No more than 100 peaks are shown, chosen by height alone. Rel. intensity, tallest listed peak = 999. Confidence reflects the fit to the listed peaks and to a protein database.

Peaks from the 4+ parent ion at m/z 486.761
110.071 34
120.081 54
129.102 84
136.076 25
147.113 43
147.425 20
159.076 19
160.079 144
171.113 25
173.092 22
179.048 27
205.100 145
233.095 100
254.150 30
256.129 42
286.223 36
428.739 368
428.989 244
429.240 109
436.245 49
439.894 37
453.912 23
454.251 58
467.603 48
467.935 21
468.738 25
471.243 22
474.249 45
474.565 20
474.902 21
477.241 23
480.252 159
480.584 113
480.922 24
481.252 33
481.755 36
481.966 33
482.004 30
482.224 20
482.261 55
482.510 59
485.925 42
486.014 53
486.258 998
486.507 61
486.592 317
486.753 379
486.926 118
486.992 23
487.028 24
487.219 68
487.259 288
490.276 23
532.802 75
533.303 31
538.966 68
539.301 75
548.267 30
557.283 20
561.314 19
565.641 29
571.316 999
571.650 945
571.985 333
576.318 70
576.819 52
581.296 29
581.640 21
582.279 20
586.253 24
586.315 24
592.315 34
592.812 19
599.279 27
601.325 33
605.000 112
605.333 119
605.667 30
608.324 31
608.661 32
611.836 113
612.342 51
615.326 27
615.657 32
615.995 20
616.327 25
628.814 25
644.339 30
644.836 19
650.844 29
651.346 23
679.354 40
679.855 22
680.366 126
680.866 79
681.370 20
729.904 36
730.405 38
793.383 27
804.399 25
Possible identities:
1. MTPGVVHASPPQSQRVPR: 0.90
Modifications: none; Monoisotopic mass: 1943.0159 Da; Matched intensity: 51%; Cleavages seen: 8 of 17; Measured neutral mass: 1943.015 Da
Fragment assignments: {"110.07": "immonium H", "159.08": "AS internal", "205.10": "a(2)", "233.10": "b(2)", "254.15": "PGV internal", "256.13": "TPG internal", "428.74": "y(16)++++", "428.99": "y(16)++++ M+1", "429.24": "y(16)++++ M+2", "453.91": "y(12)+++", "482.26": "precursor-H2O++++", "482.51": "precursor-NH3++++", "490.28": "PGVVH internal", "532.80": "y(9)++", "533.30": "y(9)++ M+1", "538.97": "y(15)+++", "539.30": "y(15)+++ M+1", "561.31": "PGVVHA internal", "571.32": "y(16)+++", "571.65": "y(16)+++ M+1", "571.99": "y(16)+++ M+2", "576.32": "y(10)++", "576.82": "y(10)++ M+1", "605.00": "y(17)+++", "605.33": "y(17)+++ M+1", "605.67": "y(17)+++ M+2", "611.84": "y(11)++", "612.34": "y(11)++ M+1", "680.37": "y(12)++", "680.87": "y(12)++ M+1", "681.37": "y(12)++ M+2", "729.90": "y(13)++", "730.41": "y(13)++ M+1"}

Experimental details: Sample conditions: run type: standard. Method used for fragmentation: HCD. These are synthetic peptides, not a digest.